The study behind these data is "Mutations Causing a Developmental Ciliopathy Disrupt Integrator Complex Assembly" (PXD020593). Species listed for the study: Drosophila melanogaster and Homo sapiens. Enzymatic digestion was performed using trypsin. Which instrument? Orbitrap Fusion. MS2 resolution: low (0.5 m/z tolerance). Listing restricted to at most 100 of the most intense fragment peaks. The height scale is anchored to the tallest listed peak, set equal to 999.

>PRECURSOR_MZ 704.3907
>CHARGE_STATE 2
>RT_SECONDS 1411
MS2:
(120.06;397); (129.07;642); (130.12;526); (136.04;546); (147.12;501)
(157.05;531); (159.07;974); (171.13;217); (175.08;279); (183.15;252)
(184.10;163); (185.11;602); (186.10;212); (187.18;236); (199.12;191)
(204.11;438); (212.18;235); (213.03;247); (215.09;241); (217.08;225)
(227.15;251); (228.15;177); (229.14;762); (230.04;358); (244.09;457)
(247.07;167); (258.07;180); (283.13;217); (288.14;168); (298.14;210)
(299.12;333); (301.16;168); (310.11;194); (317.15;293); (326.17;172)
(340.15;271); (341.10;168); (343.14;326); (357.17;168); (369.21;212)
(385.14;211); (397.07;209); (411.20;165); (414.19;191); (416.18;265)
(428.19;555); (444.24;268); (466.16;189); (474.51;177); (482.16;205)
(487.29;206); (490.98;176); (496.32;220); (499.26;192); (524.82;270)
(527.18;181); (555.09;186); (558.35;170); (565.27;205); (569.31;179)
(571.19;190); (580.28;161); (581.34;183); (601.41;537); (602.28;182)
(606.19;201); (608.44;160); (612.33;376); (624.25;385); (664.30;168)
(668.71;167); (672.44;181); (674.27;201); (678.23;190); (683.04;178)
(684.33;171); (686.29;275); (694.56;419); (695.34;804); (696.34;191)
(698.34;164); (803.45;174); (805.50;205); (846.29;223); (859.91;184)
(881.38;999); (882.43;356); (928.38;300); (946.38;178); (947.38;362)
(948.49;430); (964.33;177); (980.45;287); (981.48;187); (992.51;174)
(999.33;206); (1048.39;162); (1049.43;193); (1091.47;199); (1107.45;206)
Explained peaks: y(1)-H2O+ (129.07); y(1)+ (147.12); a(2)+ (157.05); W immonium (159.07); b(2)+ (185.11); y(2)+ (204.11); b(3)+ (299.12); y(3)+ (317.15); b(4)-NH3+ (411.20); y(4)+ (416.18); b(4)+ (428.19); y(5)+ (487.29); y(9)++ (490.98); a(5)+ (499.26); b(5)+ (527.18); y(11)++ (612.33); y(6)+ (624.25); y(8)+ (881.38); y(8)+ isotope (882.43); y(9)+ (980.45); y(9)+ isotope (981.48); b(9)+ (992.51); b(10)+ (1091.47)
Shortlist:
- ALNEVWAHAVLGK	firm
Modifications: none
Molecular formula: C65H102N18O17
Bonds covered: 10 of 12
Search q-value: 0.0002
Protein match: Wee1-like protein kinase (Wee1, P54350)
Protein positions: 283-295
Organism: Drosophila melanogaster
Residues whose order the peaks leave open: A1-L2, W6-A7